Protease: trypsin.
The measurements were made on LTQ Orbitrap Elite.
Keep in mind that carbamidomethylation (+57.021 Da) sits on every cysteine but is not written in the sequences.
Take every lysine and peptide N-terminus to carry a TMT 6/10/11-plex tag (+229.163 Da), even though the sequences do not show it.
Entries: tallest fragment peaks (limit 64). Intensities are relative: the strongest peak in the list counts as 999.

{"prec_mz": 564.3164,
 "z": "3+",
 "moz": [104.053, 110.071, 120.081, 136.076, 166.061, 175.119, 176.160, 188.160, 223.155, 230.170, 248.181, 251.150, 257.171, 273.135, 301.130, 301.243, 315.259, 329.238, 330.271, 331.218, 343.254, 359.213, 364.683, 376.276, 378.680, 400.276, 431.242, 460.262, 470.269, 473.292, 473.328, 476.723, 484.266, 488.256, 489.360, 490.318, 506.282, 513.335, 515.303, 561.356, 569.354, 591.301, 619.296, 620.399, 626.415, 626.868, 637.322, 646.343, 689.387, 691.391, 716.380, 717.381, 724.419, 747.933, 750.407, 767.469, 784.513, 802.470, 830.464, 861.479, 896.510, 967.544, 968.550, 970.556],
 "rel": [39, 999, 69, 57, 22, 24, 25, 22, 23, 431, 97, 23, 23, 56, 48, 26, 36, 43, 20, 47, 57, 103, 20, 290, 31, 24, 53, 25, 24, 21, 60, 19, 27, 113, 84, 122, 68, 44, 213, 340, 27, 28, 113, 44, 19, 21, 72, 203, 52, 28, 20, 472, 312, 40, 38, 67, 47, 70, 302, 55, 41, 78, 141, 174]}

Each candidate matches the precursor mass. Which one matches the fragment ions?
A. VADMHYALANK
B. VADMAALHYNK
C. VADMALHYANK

Option: C; peptide: VADMALHYANK.

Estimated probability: 0.99
Identified fragments:
Imm-H	110.071
b5	717.381
cleaved tag	230.170
y3	561.356
y4	724.419
b6	830.464
y1	376.276
b3	515.303
b4	646.343
y2	490.318
a6	802.470
Imm-Y	136.076
internal-HY-CO	273.135
y5	861.479
y5^2	431.242
a5	689.387
internal-HY	301.130
b1	329.238
Imm-M	104.053
b7^2	484.266
a1	301.243
b2	400.276
internal-LH	251.150
internal-LH-CO	223.155
y2-NH3	473.292